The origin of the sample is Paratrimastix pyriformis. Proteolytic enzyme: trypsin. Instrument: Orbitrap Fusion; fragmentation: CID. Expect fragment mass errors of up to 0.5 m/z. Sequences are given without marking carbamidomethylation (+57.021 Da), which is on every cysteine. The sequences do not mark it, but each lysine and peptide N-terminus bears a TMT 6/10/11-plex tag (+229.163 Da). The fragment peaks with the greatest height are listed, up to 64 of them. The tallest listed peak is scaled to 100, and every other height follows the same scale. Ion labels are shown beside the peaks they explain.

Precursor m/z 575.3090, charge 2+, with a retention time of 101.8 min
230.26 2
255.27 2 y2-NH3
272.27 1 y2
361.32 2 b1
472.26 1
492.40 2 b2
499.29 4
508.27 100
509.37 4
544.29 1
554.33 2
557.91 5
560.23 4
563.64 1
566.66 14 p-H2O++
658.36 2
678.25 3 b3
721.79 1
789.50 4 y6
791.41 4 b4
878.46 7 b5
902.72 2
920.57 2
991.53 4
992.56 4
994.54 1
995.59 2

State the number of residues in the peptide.
7 residues long.

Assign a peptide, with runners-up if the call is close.
- MMWISPR	99%

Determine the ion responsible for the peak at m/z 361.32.
The signal at m/z 361.32 corresponds to b1, namely the first residue (M), charge 1+.

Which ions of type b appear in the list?
b1, b2, b3, b4 and b5.